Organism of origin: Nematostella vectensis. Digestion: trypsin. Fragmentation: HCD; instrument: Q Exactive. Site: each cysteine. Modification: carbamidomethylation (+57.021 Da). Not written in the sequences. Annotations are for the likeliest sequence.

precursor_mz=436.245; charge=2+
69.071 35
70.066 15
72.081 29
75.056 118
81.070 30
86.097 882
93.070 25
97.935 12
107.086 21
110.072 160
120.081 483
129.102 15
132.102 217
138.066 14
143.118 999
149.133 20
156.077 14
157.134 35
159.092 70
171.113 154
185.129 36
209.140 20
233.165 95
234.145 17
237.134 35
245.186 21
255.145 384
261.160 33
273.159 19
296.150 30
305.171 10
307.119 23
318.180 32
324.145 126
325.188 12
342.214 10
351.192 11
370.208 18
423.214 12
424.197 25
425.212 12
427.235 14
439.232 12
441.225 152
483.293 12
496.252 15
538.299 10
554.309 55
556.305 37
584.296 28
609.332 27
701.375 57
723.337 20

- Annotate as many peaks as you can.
  255.145 = y2 +HV; 441.225 = y3 +W; 554.309 = y4 +L; 701.375 = y5 +F; 351.192 = y5++; 171.113 = b2 +GI; 318.180 = b3 +F; 237.134 = y2-H2O; 423.214 = y3-H2O; 143.118 = a2; 233.165 = IF-CO internal; 261.160 = IF internal; 296.150 = WH-CO internal; 324.145 = WH internal; 584.296 = FLWH internal; 72.081 = V immonium; 86.097 = L/I immonium; 110.072 = H immonium; 120.081 = F immonium; 159.092 = W immonium

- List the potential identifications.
  GIFLWHV, strong